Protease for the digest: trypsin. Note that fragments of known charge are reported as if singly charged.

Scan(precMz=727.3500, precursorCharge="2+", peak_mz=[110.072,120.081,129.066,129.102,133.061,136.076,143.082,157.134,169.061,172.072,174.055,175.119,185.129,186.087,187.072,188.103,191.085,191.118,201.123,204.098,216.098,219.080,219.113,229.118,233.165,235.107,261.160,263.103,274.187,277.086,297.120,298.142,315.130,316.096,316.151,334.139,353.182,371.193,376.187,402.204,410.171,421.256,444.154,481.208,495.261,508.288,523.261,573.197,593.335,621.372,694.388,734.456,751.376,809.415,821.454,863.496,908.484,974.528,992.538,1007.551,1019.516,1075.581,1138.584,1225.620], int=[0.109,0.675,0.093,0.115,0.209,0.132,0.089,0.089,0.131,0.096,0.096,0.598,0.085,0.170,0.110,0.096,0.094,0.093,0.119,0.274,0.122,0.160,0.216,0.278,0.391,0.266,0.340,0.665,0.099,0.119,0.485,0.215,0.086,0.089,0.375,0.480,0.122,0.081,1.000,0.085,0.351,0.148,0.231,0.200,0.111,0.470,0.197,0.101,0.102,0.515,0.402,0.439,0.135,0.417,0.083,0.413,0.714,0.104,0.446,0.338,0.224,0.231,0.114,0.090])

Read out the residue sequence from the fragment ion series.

With a charge of 2+, the precursor at m/z 727.3500 amounts to 1452.685 Da as a neutral molecule.

Take water plus a proton (19.018) as the start and read the y series from the C-terminus:
y1 175.119: +156.101 = R
y2 274.187: +99.068 = V
y3 421.256: +147.069 = F
y4 508.288: +87.032 = S
y5 621.372: +113.084 = L/I
y6 734.456: +113.084 = L/I
y7 863.496: +129.040 = E
y8 992.538: +129.042 = E
Interval from the last y ion to the full peptide (MH+): 461.15 = residues not identified by this step

Here is the b series, read from the N-terminus and starting from a proton (1.007):
b? 187.072: +186.065 = possibly W, or A + D, or E + G (order not shown)
b? 315.130: +128.058 = Q

Across the two ladders, b 315.130 to the complement of y 992.538: 147.03 = M(+15.99)

These steps get as far as (186.065 Da)QM[+15.9949]EELLSFVR, leaving the gaps open. L stands for leucine or isoleucine, which have the same mass.

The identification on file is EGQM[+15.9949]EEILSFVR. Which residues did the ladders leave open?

186.065 = EG (calculated 186.064)
Whole peptide: calculated 1452.692 Da, measured 1452.685.

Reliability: almost certain, 99%
Marked peaks:
| m/z | ion |
|---|---|
| 120.081 | F immonium |
| 175.119 | y1 |
| 621.372 | y5 |
| 297.120 | b3-18 |
| 508.288 | y4 |
| 992.538 | y8 |
| 734.456 | y6 |
| 863.496 | y7 |
| 444.154 | b4-18 |
| 1075.581 | y9-64 |
| 421.256 | y3 |
| 169.061 | b2-18 |
| 187.072 | b2 |
| 974.528 | y8-18 |
| 573.197 | b5-18 |
| 274.187 | y2 |
| 315.130 | b3 |